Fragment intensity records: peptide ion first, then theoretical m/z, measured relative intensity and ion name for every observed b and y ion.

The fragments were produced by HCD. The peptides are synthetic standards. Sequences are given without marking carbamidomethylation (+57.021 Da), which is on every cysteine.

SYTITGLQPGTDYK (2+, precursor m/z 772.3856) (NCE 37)
147.113=0.060 [y1];
251.103=0.390 [b2];
310.176=0.240 [y2];
352.150=0.270 [b3];
425.203=0.080 [y3];
526.251=0.060 [y4];
566.282=0.010 [b5];
583.272=0.070 [y5];
680.325=1.000 [y6];
808.384=0.020 [y7];
921.468=0.020 [y8];
978.489=0.080 [y9];
1079.537=0.110 [y10];
1192.621=0.020 [y11];
1293.668=0.010 [y12]

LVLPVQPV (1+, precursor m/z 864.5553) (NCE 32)
118.086=0.190 [y1];
213.160=0.524 [b2];
215.139=0.333 [y2];
326.244=0.238 [b3];
343.198=0.286 [y3];
423.297=0.190 [b4];
522.365=0.143 [b5];
539.319=1.000 [y5];
650.424=0.286 [b6];
652.403=0.333 [y6]

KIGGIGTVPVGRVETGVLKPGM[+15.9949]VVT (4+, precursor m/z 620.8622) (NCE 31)
120.066=0.699 [y1];
219.134=0.265 [y2];
242.186=0.133 [b2];
299.208=0.024 [b3];
314.195=0.084 [b7^2];
356.229=0.024 [b4];
363.729=0.036 [b8^2];
412.255=0.024 [b9^2];
469.313=0.133 [b5];
526.335=0.108 [b6];
559.318=0.012 [y11^2];
568.351=0.048 [b12^2];
585.666=0.048 [y17^3];
617.885=0.012 [b13^2];
619.312=0.133 [y6];
627.382=0.699 [b7];
671.378=0.024 [y20^3];
672.737=0.048 [b21^3];
682.406=0.133 [b14^2];
721.749=0.398 [b22^3];
726.451=0.542 [b8];
732.930=0.048 [b15^2];
747.407=0.060 [y7];
754.772=1.000 [b23^3];
761.441=0.289 [b16^2];
779.935=0.048 [y15^2];
787.794=0.277 [b24^3];
810.975=0.410 [b17^2];
829.469=0.036 [y16^2];
860.491=0.048 [y8];
867.517=0.735 [b18^2];
877.995=0.506 [y17^2];
931.565=0.181 [b19^2];
1008.602=0.108 [b21^2]

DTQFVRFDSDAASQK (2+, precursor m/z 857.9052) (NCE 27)
147.113=0.350 [y1];
275.171=0.310 [y2];
345.140=0.230 [b3];
362.203=0.500 [y3];
433.241=0.210 [y4];
504.278=0.690 [y5];
606.270=0.110 [b10^2];
641.789=0.200 [b11^2];
677.307=0.110 [b12^2];
706.337=0.320 [y7];
720.823=0.110 [b13^2];
747.378=0.180 [b6];
800.392=1.000 [y14^2];
821.364=0.120 [y8];
1009.474=0.350 [b8];
1211.533=0.710 [b10];
1282.570=0.250 [b11];
1353.607=0.430 [b12];
1440.639=0.280 [b13];
1568.698=0.100 [b14]

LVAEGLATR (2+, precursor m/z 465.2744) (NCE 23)
213.160=0.360 [b2];
276.167=0.010 [y2];
284.197=0.070 [b3];
347.204=0.040 [y3];
359.198=0.040 [y7^2];
408.732=0.030 [y8^2];
413.239=0.030 [b4];
460.288=0.030 [y4];
517.309=0.180 [y5];
646.352=0.150 [y6];
717.389=1.000 [y7];
816.457=0.060 [y8]

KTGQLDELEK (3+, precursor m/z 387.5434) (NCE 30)
147.113=0.821 [y1];
230.150=0.154 [b2];
276.155=0.590 [y2];
287.171=0.167 [b3];
389.239=0.628 [y3];
415.230=0.756 [b4];
518.282=0.577 [y4];
528.314=0.218 [b5];
633.309=1.000 [y5];
643.341=0.128 [b6];
746.393=0.141 [y6];
772.384=0.026 [b7]

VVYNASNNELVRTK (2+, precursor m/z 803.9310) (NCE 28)
147.113=0.020 [y1];
199.144=0.290 [b2];
248.160=0.050 [y2];
362.207=0.080 [b3];
404.262=0.220 [y3];
476.250=0.060 [b4];
503.330=0.090 [y4];
530.791=0.020 [y9^2];
547.287=0.080 [b5];
566.309=0.070 [y10^2];
616.414=0.080 [y5];
623.331=0.200 [y11^2];
680.354=0.010 [b12^2];
704.863=1.000 [y12^2];
745.457=0.060 [y6];
754.397=0.190 [y13^2];
859.500=0.070 [y7];
862.405=0.010 [b8];
973.543=0.110 [y8];
991.448=0.020 [b9];
1060.575=0.340 [y9];
1104.532=0.020 [b10];
1131.612=0.200 [y10];
1203.600=0.020 [b11];
1245.655=0.180 [y11];
1359.702=0.030 [b12];
1408.718=0.200 [y12]

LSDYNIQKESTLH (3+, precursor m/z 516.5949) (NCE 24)
156.077=0.100 [y1];
201.123=0.120 [b2];
357.693=0.020 [y6^2];
457.241=0.010 [y4];
478.264=0.010 [y8^2];
535.285=0.040 [y9^2];
586.283=0.020 [y5];
593.257=0.020 [b5];
616.817=0.100 [y10^2];
674.331=0.560 [y11^2];
714.378=0.020 [y6];
717.847=1.000 [y12^2];
842.437=0.020 [y7];
955.521=0.010 [y8];
1279.616=0.020 [b11]